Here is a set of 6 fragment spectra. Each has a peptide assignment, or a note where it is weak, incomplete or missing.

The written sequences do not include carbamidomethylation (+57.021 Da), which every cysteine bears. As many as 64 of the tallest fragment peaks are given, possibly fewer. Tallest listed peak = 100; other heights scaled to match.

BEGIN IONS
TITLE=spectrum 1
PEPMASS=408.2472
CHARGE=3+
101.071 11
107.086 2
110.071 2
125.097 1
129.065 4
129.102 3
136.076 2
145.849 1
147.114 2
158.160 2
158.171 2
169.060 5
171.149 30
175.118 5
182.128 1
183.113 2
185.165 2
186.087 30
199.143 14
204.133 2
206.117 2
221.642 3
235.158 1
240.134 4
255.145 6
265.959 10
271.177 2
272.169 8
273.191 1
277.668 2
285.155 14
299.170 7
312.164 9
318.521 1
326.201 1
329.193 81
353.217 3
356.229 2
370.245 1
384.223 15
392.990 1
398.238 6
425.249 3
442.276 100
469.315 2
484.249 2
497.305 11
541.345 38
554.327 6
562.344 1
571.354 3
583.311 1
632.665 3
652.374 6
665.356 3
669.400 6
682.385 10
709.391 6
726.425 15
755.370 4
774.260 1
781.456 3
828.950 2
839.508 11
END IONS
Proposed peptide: LNPKTINPGLR [probable]
Formula: C54H95N17O15; Calculated monoisotopic mass: 1221.7194 Da; Protein's organism: Homo sapiens; Stretches of unproven order: L1-T5, I6-N7, P8-L10
Assignments:
mz,ion
175.118,y1
221.642,y4^2+
271.177,y2-17
277.668,b5^2+
425.249,y4-17
442.276,y4
554.327,b5
652.374,y6-17
669.400,y6
781.456,b7

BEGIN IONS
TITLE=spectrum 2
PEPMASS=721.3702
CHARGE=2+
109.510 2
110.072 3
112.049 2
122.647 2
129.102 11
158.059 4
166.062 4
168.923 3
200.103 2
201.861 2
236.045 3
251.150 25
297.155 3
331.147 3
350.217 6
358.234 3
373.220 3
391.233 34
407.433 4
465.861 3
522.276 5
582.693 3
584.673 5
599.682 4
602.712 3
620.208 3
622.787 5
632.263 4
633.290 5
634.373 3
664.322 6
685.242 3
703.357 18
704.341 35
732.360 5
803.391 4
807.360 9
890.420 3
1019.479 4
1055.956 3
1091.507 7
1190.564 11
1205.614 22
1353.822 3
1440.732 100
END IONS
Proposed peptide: AGAPGAPGAKDARM(ox)R [favoured]; or LHVGNISPTCTNK as its M+1 isotope [outside chance]
Another sequence also explains some of the peaks.
Assignments (top candidate):
mz,ion
200.103,b3
297.155,b4
522.276,b7
664.322,y5

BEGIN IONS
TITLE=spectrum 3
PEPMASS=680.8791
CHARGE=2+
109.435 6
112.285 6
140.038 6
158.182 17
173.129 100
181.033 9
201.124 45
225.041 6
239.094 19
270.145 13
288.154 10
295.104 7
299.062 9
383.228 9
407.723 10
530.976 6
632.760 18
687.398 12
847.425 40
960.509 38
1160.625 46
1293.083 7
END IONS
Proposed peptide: SISLLCLEGLQK [probable]
Formula: C59H105N15O19S; Calculated monoisotopic mass: 1359.7432 Da; Protein's organism: Homo sapiens; Stretches of unproven order: S1-I2, L7-K12
Assignments:
mz,ion
173.129,a2
201.124,b2
270.145,b3-18
288.154,b3
383.228,b4-18
687.398,y6
847.425,y7
960.509,y8
1160.625,y10

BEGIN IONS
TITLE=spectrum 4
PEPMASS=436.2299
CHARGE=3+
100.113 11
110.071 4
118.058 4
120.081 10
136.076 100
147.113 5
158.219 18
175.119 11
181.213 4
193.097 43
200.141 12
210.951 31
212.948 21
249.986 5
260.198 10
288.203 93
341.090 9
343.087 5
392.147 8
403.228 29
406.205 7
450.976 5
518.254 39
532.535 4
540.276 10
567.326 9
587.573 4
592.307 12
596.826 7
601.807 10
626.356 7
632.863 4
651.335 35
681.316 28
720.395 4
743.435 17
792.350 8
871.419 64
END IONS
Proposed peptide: NLRLEYDDLR [secure]
Formula: C56H91N17O19; Calculated monoisotopic mass: 1305.6677 Da; Protein's organism: Homo sapiens; Stretches of unproven order: R3-E5
Assignments:
mz,ion
136.076,immonium Y
175.119,y1
200.141,a2
288.203,y2
403.228,y3
518.254,y4
540.276,y8^2+
596.826,y9^2+
626.356,b5
681.316,y5
792.350,y6-18

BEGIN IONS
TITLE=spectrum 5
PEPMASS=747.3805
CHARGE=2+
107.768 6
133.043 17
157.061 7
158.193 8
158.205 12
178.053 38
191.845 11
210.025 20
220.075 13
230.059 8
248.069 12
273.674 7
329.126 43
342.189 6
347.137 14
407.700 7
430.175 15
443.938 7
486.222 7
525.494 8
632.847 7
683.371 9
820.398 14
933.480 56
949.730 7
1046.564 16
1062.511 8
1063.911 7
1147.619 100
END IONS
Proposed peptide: CSVTLLNETESLK [probable]
Formula: C62H108N16O24S; Calculated monoisotopic mass: 1492.7443 Da; Protein's organism: Homo sapiens; Stretches of unproven order: C1-S2, N7-K13
Assignments:
mz,ion
133.043,a1
220.075,a2
230.059,b2-18
248.069,b2
329.126,b3-18
347.137,b3
430.175,b4-18
820.398,y7
933.480,y8
1046.564,y9
1147.619,y10

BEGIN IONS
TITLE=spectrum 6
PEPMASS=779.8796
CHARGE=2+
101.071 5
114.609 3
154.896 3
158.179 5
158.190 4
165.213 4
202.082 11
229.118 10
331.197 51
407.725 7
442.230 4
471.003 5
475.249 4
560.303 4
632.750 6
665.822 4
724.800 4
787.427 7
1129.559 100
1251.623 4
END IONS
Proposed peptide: LDNSPNMNITQPSK [probable]
Formula: C64H107N19O24S; Calculated monoisotopic mass: 1557.7457 Da; Protein's organism: Homo sapiens; Stretches of unproven order: L1-D2, N3-S4, P5-M7, N8-I9, T10-Q11, P12-K14
Assignments:
mz,ion
101.071,immonium Q
202.082,internal NS
229.118,b2
331.197,y3
442.230,y4-17
560.303,y5
665.822,y12^2+
787.427,y7
1129.559,y10

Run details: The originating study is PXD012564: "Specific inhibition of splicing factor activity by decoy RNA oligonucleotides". The sample was sourced from Homo sapiens. The peptides come from proteins digested with trypsin. What were the spectra measured on? Q Exactive. Fragments with a clear isotope pattern were recalculated as singly charged ions.